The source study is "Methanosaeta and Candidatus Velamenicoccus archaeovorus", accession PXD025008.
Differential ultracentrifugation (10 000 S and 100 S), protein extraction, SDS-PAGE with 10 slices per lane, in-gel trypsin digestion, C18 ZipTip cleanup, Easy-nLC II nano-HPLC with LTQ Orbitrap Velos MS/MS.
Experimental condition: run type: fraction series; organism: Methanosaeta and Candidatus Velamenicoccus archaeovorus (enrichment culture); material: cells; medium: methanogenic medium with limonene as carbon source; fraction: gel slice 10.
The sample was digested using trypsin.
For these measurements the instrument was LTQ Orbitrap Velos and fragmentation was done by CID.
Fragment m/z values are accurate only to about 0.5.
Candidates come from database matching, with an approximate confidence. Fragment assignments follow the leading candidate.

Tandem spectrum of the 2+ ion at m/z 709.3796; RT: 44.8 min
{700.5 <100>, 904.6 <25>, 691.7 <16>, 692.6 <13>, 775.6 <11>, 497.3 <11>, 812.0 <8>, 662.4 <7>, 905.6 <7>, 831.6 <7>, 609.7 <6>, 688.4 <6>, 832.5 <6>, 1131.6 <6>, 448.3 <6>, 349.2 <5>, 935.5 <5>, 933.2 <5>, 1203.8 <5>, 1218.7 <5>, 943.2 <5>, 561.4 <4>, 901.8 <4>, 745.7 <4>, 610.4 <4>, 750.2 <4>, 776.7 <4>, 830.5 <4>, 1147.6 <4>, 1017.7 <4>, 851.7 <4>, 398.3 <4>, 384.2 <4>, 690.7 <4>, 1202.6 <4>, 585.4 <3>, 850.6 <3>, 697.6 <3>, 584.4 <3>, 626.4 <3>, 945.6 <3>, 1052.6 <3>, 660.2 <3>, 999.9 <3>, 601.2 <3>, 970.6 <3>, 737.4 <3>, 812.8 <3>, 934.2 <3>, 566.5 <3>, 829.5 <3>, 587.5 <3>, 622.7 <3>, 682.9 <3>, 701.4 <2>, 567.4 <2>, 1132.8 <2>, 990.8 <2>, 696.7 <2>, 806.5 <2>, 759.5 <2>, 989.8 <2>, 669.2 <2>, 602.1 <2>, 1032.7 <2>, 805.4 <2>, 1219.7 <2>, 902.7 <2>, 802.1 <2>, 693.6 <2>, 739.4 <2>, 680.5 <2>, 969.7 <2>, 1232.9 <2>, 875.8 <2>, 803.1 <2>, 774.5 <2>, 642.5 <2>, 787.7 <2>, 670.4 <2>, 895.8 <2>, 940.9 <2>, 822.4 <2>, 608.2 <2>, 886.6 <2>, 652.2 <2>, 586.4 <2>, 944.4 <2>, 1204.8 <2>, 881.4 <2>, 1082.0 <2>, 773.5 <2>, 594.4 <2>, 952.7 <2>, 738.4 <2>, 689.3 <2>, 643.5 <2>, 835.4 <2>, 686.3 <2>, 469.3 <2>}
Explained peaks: y3+ = 349.2 | y4+ = 448.3 | y5+ = 561.4 | y6+ = 662.4 | y7+ = 775.6 | y8+ = 904.6 | y9+ = 1017.7 | y10+ = 1131.6 | b9+ = 970.6 | b4-NH3+ = 384.2 | b5-NH3+ = 497.3 | b6-NH3+ = 626.4 | b7-NH3+ = 739.4 | b10-NH3+ = 1052.6 | prec-H2O++ = 700.5 | y7+ iso1 = 776.7 | y8+ iso1 = 905.6 | y10+ iso1 = 1132.8
Peptide call: QGTNIELTIVSDK 99%
PTMs: none | Formula: C60H104N16O23 | Calculated monoisotopic mass: 1416.7460 Da | Mass error: -1.0 ppm | Backbone bonds with an ion: 8 of 12 | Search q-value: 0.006